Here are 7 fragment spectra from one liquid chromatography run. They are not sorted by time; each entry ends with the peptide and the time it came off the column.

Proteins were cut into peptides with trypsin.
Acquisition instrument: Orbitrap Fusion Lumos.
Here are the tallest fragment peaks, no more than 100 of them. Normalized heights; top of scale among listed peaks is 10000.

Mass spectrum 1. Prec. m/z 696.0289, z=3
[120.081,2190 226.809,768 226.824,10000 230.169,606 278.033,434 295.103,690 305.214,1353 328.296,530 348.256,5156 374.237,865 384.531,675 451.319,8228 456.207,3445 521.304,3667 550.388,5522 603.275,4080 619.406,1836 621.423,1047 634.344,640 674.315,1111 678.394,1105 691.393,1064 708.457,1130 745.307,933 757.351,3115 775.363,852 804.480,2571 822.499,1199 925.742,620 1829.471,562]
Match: (+304.21)-C(+47.98)FATVNFENSAVK(+304.21)
How sure: 0.90
Identified fragments:
120.081  immonium F
305.214  intact tag
451.319  y1
456.207  b1
550.388  y2
603.275  b2
621.423  y3
674.315  b3
708.457  y4
757.351  b4-H2O
775.363  b4
822.499  y5
Elution time: 76.9 minutes

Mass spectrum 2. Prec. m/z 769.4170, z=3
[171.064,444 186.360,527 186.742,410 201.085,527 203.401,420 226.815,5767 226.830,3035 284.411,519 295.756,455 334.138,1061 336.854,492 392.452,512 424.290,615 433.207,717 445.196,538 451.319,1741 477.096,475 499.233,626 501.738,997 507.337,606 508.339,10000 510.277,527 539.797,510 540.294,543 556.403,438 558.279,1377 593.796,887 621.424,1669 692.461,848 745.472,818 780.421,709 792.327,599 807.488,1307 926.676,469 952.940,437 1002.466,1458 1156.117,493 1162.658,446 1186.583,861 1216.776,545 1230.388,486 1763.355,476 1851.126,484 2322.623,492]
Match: FADVAC(+57.02)AGPLLAAELDALGK(+304.21)
How sure: 0.99
Identified fragments:
201.085  internal AE
334.138  b3
433.207  b4
451.319  y1
508.339  y2
621.424  y3
692.461  y4
792.327  b8
807.488  y5
1002.466  b10
1186.583  b12
Elution time: 90.8 minutes

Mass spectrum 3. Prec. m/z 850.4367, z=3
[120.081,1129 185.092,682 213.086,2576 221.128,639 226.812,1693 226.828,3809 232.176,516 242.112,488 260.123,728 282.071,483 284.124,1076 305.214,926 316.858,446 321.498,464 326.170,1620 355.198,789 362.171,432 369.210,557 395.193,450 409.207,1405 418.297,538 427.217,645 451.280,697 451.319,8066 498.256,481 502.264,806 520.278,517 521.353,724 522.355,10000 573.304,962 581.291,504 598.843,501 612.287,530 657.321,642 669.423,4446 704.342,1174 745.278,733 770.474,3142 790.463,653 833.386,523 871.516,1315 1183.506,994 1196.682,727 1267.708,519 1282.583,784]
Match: TGTLFAMEQM(+15.99)GVAPDLTTFAK(+304.21)
How sure: 0.95
Identified fragments:
120.081  immonium F
185.092  internal PD-CO
213.086  internal PD
242.112  b3-H2O
260.123  b3
284.124  internal APD
305.214  intact tag
326.170  internal PDL
355.198  b4-H2O
427.217  internal PDLT
451.319  y1
502.264  b5-H2O
520.278  b5
522.355  y2
573.304  b6-H2O
598.843  y8++
669.423  y3
704.342  b7-H2O
770.474  y4
833.386  b8-H2O
871.516  y5
1183.506  b11
1196.682  y8
1267.708  y9
1282.583  b12
Elution time: 84.7 minutes

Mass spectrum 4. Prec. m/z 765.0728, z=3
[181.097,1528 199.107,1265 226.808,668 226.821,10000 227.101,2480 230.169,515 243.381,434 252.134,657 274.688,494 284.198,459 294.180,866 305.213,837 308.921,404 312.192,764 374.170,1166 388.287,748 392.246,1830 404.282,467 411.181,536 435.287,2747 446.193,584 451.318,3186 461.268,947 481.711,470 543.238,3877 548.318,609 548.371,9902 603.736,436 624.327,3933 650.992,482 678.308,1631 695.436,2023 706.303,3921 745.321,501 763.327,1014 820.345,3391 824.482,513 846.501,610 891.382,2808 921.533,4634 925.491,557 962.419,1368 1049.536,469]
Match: (+304.21)-SC(+47.98)YGGAAPTLVPEFPK(+304.21)
How sure: 0.90
Identified fragments:
181.097  internal PT-H2O
199.107  internal PT
227.101  internal PE
274.688  y2++
294.180  internal PTL-H2O
305.213  intact tag
312.192  internal PTL
374.170  internal PEF
392.246  b1
451.318  y1
461.268  y5++
543.238  b2
548.371  y2
678.308  a3
695.436  y3
706.303  b3
763.327  b4
820.345  b5
824.482  y4
891.382  b6
921.533  y5
962.419  b7
Elution time: 83.2 minutes

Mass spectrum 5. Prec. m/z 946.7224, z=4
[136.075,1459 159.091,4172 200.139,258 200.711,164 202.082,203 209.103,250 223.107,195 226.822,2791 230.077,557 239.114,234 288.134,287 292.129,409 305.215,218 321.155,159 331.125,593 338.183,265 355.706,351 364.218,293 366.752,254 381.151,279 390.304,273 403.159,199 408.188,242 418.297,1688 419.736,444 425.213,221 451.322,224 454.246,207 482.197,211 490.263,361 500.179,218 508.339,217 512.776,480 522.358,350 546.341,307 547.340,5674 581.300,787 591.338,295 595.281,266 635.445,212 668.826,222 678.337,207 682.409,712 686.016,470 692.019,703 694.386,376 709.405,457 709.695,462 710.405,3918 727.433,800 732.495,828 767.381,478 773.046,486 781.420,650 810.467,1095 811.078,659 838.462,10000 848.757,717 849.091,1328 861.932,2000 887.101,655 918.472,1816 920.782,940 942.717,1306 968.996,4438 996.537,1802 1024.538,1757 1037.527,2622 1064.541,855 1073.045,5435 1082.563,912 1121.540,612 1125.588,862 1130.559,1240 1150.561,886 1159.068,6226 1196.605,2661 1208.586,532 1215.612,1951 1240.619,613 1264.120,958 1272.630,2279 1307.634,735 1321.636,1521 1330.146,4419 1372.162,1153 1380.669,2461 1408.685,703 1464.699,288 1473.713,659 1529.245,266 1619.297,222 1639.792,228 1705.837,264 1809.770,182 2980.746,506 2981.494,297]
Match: (+304.21)-LEYQWTN(+0.98)NIGDAHTIGTRPDNGMLSLGVSYR
How sure: 0.98
Identified fragments:
136.075  immonium Y
159.091  immonium W
202.082  internal N(+0.98)N-CO
209.103  internal AH
230.077  internal N(+0.98)N
239.114  internal HT
288.134  internal WT
292.129  internal YQ
305.215  intact tag
321.155  y2-NH3
331.125  internal TN(+0.98)N
338.183  y2
381.151  internal GDAH
390.304  a1
403.159  internal WTN(+0.98)
408.188  y3-NH3
418.297  b1
425.213  y3
547.340  b2
581.300  y5
682.409  a3
692.019  y19+++
694.386  y6
710.405  b3
773.046  y22+++
781.420  y7
810.467  a4
838.462  b4
848.757  y24+++
849.091  y24+++ isotope
861.932  y16++
887.101  y25+++
918.472  y17++
920.782  y26+++
968.996  y18++
1024.538  b5
1037.527  y19++
1073.045  y20++
1082.563  y10
1125.588  b6
1130.559  y21++
1150.561  y22-NH3++
1159.068  y22++
1196.605  y11
1215.612  y23++
1240.619  b7
1264.120  y24-NH3++
1272.630  y24++
1321.636  y25-NH3++
1330.146  y25++
1372.162  y26-NH3++
1380.669  y26++
1408.685  y13
1464.699  y27-H2O++
1473.713  y27++
1639.792  b11
1705.837  y16-NH3
Elution time: 80.0 minutes

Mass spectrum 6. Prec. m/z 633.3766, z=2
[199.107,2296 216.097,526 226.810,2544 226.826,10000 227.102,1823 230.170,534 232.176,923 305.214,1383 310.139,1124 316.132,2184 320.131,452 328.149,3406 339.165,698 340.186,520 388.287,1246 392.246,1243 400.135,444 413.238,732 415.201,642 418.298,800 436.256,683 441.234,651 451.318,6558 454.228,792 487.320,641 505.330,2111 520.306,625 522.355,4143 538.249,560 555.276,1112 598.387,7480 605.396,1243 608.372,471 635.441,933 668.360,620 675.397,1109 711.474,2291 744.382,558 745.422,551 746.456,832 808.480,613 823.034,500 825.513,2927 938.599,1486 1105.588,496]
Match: TPELNLFK(+304.21)
How sure: 0.99
Identified fragments:
199.107  b2
227.102  internal PE
305.214  intact tag
310.139  b3-H2O
328.149  b3
340.186  internal PEL
413.238  a4
441.234  b4
451.318  y1
454.228  internal PELN
538.249  b5-NH3
555.276  b5
598.387  y2
668.360  b6
711.474  y3
808.480  y4-NH3
825.513  y4
938.599  y5
Elution time: 72.2 minutes

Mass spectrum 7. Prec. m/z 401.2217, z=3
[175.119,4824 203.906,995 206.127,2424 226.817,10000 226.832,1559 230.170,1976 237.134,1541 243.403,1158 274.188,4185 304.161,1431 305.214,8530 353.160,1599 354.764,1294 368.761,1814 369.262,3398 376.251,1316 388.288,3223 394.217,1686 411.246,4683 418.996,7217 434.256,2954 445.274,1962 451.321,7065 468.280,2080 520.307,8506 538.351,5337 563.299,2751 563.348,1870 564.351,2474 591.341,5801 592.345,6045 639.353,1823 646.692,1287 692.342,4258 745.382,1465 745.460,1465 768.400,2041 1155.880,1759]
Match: (+304.21)-Q(+0.98)EEVHVR
How sure: 0.99
Identified fragments:
175.119  y1
206.127  y3++
274.188  y2
305.214  intact tag
394.217  y3-NH3
411.246  y3
434.256  b1
563.299  b2
639.353  y5
692.342  b3
768.400  y6
Elution time: 30.8 minutes